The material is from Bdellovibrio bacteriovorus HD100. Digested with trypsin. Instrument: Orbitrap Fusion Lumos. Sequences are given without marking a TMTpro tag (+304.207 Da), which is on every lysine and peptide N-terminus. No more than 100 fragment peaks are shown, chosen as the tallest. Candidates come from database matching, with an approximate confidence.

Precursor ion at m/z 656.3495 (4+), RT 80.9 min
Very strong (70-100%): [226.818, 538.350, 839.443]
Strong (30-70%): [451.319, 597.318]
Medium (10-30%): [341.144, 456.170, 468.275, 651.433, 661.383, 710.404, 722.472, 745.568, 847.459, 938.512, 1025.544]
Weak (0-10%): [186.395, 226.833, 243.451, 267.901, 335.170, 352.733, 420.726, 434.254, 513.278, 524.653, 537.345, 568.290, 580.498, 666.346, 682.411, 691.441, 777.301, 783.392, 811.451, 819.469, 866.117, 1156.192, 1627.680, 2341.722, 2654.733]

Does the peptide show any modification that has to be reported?
No reportable modification.

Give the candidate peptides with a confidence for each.
YELEVSPNEDFSSVALSK
Conf.: 99%

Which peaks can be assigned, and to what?
  341.14 internal PNE
  352.73 y4-H2O(2+)
  451.32 y1
  456.17 internal PNED
  468.28 b1
  538.35 y2
  597.32 b2
  651.43 y3
  682.41 a3
  710.40 b3
  722.47 y4
  811.45 a4
  839.44 b4
  938.51 b5
  1025.54 b6

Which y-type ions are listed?
y1, y2, y3 and y4.

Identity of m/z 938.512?
The ion observed at m/z 938.512 is b5. It represents the first 5 residues (YELEV), charge 1+.